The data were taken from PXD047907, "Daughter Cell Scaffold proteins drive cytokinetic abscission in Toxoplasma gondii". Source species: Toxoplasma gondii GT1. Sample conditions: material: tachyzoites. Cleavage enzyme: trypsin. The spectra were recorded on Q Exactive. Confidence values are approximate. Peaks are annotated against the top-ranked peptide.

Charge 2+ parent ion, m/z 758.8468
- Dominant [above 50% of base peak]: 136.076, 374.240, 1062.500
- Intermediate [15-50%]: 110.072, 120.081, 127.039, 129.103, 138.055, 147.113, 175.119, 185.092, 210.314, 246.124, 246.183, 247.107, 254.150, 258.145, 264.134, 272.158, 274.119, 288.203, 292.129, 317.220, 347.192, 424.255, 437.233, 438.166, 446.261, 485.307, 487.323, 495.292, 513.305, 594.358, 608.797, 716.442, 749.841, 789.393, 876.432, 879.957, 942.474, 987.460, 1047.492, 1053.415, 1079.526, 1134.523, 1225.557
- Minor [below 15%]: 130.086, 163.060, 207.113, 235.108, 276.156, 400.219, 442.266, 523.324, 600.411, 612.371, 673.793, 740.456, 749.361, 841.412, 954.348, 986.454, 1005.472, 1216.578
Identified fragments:
147.113	y1
276.156	y2
347.192	y3
446.261	y4
789.393	y7
876.432	y8
1005.472	y9
1062.500	y10
1225.557	y11
292.129	b2
129.103	y1-H2O
130.086	y1-NH3
258.145	y2-H2O
987.460	y9-H2O
274.119	b2-H2O
438.166	b3-NH3
954.348	b8-H2O
1053.415	b9-H2O
264.134	a2
749.841	precursor-H2O^2
136.076	imm Y
Putative peptide: QYYGESDEVVAEK (0.99)
Mods: none
Formula: C66H97N15O26
Intensity explained: 41%
Cleavages seen: 9 of 12
Source protein: Triosephosphate isomerase (TGGT1_225930, A0A125YV67)
Species: Toxoplasma gondii
Order taken from the database: Q1-Y2, D7-V9